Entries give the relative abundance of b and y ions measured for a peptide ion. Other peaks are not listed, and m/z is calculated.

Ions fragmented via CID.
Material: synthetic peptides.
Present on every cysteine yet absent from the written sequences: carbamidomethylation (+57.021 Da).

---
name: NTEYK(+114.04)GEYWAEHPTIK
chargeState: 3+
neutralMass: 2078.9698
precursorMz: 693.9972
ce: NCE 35
moz: [1485.63,1285.55,1144.58,1099.47,983.47,981.52,967.44,936.41,932.95,910.90,868.43,860.37,811.85,807.36,795.44,786.89,750.34,743.32,724.40,678.80,665.82,643.28,637.31,595.36,572.79,550.24,508.20,491.26,458.30,398.22,362.70,361.24,345.14,298.18,260.20,216.10]
int: [1,1,2,3,7,10,10,5,100,2,32,2,11,1,24,17,5,2,10,6,33,4,7,11,21,2,3,13,18,5,2,2,3,2,2,4]
ann: ["b11","b9","y9","b8","y15++","y8","b15++","b7","y14++","b14++","y13++","b13++","b12++","b6","y7","y12++","b5","b11++","y6","b10++","y11++","b9++","y10++","y5","y9++","b8++","b4","y8++","y4","y7++","y6++","y3","b3","y5++","y2","b2"]

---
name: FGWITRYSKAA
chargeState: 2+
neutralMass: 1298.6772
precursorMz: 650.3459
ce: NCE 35
moz: [1139.60,1095.59,1011.50,924.47,909.52,796.43,761.41,695.38,605.82,605.31,576.81,570.30,548.30,539.28,506.26,504.26,462.74,455.26,391.18,376.22,289.19,205.10]
int: [8,3,38,20,27,40,14,9,100,7,13,21,18,8,4,10,1,3,29,3,4,2]
ann: ["b9","y9","b8","b7","y8","y7","b6","y6","b10++","b5","y10++","b9++","y9++","y5","b8++","b4","b7++","y8++","b3","y4","y3","b2"]

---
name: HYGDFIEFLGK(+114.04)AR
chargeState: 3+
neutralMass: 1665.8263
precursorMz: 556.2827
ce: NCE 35
moz: [1122.53,1009.44,934.51,862.37,805.47,765.39,746.86,733.33,711.35,683.86,658.40,655.35,620.25,597.84,590.28,545.32,524.30,505.22,488.29,473.18,467.76,431.69,403.24,367.17,329.70,301.13,273.16,246.16,244.65,175.12]
int: [3,20,4,38,12,2,5,18,10,4,21,3,13,4,3,100,5,22,12,3,6,9,12,4,10,2,3,5,2,2]
ann: ["b9","b8","y7","b7","y6","y12++","b12++","b6","b11++","y11++","y5","y10++","b5","y9++","b10++","y4","y8++","b8++","y3","b4","y7++","b7++","y6++","b6++","y5++","b2","y4++","y2","y3++","y1"]

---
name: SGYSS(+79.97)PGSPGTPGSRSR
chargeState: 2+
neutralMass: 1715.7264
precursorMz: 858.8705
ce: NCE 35
moz: [1155.59,1058.53,1001.51,914.48,900.31,817.43,815.35,803.26,786.84,760.41,705.31,661.80,659.36,501.26,457.74]
int: [11,7,11,100,7,22,7,7,26,7,22,4,67,11,11]
ann: ["y12","y11","y10","y9","b9","y8","y16++","b8","y15++","y7","y14++","y13++","y6","y10++","y9++"]

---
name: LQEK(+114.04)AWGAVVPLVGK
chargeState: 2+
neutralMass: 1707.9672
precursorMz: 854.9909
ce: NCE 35
moz: [1562.87,1505.85,1467.83,1406.78,1338.79,1293.69,1196.64,1097.57,1096.65,1025.61,998.51,927.47,870.45,839.53,798.45,782.51,781.94,753.43,734.42,711.48,703.89,684.37,669.90,647.35,613.33,612.41,513.34,499.76,416.29,371.19,303.20]
int: [1,15,5,5,5,1,73,35,27,41,9,6,17,46,14,16,2,2,10,12,2,22,4,1,19,28,100,4,2,3,8]
ann: ["b14","b13","y13","b12","y12","b11","b10","b9","y11","y10","b8","b7","b6","y9","y14++","y8","b14++","b13++","y13++","y7","b12++","b5","y12++","b11++","b4","y6","y5","b8++","y4","b3","y3"]

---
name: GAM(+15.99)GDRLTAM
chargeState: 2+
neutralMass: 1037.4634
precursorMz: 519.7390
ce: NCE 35
moz: [910.41,889.42,818.38,763.38,717.33,706.36,604.25,591.33,491.23,455.71,448.15,445.21,435.23,409.69,359.17,333.12,322.14,276.10,221.10,150.06]
int: [6,70,97,53,36,7,12,9,7,100,6,100,8,15,2,3,12,9,46,12]
ann: ["y8","b9","b8","y7","b7","y6","b6","y5","y9++","y8++","b5","b9++","y4","b8++","b7++","b4","y3","b3","y2","y1"]

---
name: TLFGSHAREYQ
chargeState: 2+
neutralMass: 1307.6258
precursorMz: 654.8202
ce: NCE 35
moz: [1162.56,1094.50,999.50,947.43,890.41,870.46,803.38,714.36,666.32,643.32,604.30,595.28,581.79,547.75,506.26,500.25,474.22,445.71,419.23,402.19,362.21,310.14,215.14]
int: [26,27,11,35,12,6,25,10,22,8,13,22,71,100,3,22,19,3,1,9,3,4,5]
ann: ["b10","y9","b9","y8","y7","b8","y6","b7","y5","b6","y10++","y4","b10++","y9++","b5","b9++","y8++","y7++","b4","y6++","b3","y2","b2"]